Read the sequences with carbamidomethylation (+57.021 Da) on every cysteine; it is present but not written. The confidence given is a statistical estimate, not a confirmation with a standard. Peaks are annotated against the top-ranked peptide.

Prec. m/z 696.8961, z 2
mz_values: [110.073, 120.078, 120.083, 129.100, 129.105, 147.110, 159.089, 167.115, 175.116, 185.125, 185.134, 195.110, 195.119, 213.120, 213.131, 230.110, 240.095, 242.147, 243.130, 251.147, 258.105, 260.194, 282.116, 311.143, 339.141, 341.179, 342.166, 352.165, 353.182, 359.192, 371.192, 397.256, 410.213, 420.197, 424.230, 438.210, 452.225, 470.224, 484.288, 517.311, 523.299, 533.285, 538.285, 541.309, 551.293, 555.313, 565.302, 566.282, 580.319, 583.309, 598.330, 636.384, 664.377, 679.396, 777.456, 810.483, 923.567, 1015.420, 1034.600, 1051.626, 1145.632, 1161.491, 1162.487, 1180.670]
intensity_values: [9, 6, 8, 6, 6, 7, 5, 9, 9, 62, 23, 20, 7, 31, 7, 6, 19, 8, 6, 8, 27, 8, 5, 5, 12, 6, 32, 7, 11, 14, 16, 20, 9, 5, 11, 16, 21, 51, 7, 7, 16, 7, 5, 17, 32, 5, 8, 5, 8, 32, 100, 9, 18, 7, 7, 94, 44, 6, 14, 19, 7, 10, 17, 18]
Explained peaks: 110.073 = Imm-H, 147.110 = y1, 185.125 = a2, 195.110 = b2-H2O, 213.120 = b2, 260.194 = y2, 339.141 = internal GGSH, 342.166 = b3, 353.182 = internal LEQ-H2O, 371.192 = internal LEQ, 397.256 = y3, 470.224 = b4, 484.288 = y4, 517.311 = y10-H2O++, 523.299 = y5-H2O, 541.309 = y5, 555.313 = a5, 565.302 = b5-H2O, 566.282 = b5-NH3, 580.319 = y6-H2O, 583.309 = b5, 598.330 = y6, 777.456 = b7-H2O, 810.483 = y8, 923.567 = y9, 1034.600 = y10-NH3, 1051.626 = y10, 1180.670 = y11
ID: (+42.01)-GLEQLLVGGSHLK
ID confidence: secure
PTMs: acetylation on the N-terminus
Chemical formula: C62H105N17O19
Calculated mass: 1391.7773 Da
Error: +0.3 ppm
Share of listed intensity explained: 64%
Protein match: Collagen alpha-1(VI) chain (COL6A1, P12109)
Position in protein: 136-148
Measured neutral mass: 1391.778 Da

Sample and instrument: Sample source (organism): Homo sapiens. Conditions of this sample: clinical group: histologically normal; time: adult; material: testis; extract: SDS-PAGE gel protein fractionation; method: gel fractionation, LTQ Orbitrap Elite; fraction: 07. The protein sample was treated with trypsin for digestion. Fragmented by HCD.